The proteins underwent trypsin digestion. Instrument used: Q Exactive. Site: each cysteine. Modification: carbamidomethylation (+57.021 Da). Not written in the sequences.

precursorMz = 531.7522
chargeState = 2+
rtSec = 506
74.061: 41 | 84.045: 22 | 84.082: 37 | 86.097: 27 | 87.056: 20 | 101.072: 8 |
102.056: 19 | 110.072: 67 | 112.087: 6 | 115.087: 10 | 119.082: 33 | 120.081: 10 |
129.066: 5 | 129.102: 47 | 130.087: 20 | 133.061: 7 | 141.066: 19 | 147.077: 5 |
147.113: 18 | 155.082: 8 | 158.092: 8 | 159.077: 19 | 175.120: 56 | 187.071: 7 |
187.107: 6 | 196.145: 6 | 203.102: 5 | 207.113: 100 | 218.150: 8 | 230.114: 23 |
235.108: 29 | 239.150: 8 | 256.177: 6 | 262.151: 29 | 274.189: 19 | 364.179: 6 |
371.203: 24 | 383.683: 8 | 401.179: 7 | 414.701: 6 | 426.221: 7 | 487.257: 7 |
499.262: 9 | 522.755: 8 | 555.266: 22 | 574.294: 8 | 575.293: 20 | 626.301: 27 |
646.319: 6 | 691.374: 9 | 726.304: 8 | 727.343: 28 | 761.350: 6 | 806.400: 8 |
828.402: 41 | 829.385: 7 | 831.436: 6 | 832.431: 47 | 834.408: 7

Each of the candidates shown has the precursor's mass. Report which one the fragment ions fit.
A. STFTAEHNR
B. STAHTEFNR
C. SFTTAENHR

Pick C, SFTTAENHR.

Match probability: 99%
Peaks accounted for: 74.06 T immonium, 84.05 E-H2O immonium, 87.06 N immonium, 102.06 E immonium, 110.07 H immonium, 112.09 R-NH3 immonium, 120.08 F immonium, 158.09 y1-NH3, 175.12 y1, 207.11 a2, 235.11 b2, 364.18 y6²⁺, 414.70 y7²⁺, 426.22 y3, 555.27 y4, 626.30 y5, 727.34 y6, 828.40 y7